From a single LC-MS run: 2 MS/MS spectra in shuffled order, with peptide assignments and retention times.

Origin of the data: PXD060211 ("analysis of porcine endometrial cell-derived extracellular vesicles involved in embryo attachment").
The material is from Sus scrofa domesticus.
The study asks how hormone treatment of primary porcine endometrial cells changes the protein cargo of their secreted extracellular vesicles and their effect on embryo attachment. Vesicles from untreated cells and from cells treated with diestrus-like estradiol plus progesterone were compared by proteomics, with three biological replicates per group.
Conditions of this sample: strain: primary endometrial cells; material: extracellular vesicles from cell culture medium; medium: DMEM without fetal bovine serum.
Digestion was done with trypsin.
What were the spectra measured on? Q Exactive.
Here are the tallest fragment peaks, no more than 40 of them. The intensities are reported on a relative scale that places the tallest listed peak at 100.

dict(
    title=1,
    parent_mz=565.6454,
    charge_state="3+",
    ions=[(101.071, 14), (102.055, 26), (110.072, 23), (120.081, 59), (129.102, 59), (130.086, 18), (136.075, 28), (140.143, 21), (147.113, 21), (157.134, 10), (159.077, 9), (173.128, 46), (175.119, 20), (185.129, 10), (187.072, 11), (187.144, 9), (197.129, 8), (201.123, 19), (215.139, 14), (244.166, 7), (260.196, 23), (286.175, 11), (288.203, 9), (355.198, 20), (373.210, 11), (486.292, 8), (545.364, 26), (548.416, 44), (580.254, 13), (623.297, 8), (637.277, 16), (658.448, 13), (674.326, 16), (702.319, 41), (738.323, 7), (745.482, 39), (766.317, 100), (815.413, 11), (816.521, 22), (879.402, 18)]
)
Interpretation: RM(ox)FEGELASLTAILK
Estimated confidence: 99%
Fragment assignments:
- y1, 147.113
- y2, 260.196
- y3 2+, 187.144
- y5, 545.364
- y6, 658.448
- y7, 745.482
- y8, 816.521
- b4, 580.254
- b5, 637.277
- b6, 766.317
- b7, 879.402
- y1-H2O, 129.102
- y1-NH3, 130.086
- b6-CH4SO, 702.319
- a6, 738.323
- int LA-CO, 157.134
- int AS, 159.077
- int SL-CO, 173.128
- int LA, 185.129
- int EG, 187.072
- int LT-H2O, 197.129
- int SL, 201.123
- int LT, 215.139
- int LTA, 286.175
- int ASLT, 373.210
- immonium E, 102.055
- immonium F, 120.081
RT (min): 76.5

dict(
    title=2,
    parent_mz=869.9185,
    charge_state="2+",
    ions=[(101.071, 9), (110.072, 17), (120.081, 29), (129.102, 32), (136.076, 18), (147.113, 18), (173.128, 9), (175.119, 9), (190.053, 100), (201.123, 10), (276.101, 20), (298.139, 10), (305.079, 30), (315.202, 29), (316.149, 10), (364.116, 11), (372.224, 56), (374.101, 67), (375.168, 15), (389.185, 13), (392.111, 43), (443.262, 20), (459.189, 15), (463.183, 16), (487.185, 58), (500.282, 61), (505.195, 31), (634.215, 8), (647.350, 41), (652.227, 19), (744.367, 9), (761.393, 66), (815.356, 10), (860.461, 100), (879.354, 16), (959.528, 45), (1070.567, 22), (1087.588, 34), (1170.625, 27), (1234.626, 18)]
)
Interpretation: (ac)-M(ox)DSLM(ox)QVVNFGAGPAK
Estimated confidence: 90%
Fragment assignments:
- y1, 147.113
- y3, 315.202
- y4, 372.224
- y5, 443.262
- y6, 500.282
- y7, 647.350
- y8, 761.393
- y9, 860.461
- y10, 959.528
- y11, 1087.588
- y12, 1234.626
- b1, 190.053
- b2, 305.079
- b3, 392.111
- b4, 505.195
- b5, 652.227
- b7, 879.354
- y1-H2O, 129.102
- y2-NH3, 201.123
- y8-NH3, 744.367
- y11-NH3, 1070.567
- y12-CH4SO, 1170.625
- b3-H2O, 374.101
- b4-H2O, 487.185
- b5-H2O, 634.215
- b7-CH4SO, 815.356
- a3, 364.116
- int M(ox)Q, 276.101
- int DSL-H2O, 298.139
- int DSL, 316.149
- int M(ox)QV, 375.168
- int LM(ox)Q, 389.185
- int DSLM(ox), 463.183
- immonium Q, 101.071
- immonium F, 120.081
RT (min): 76.7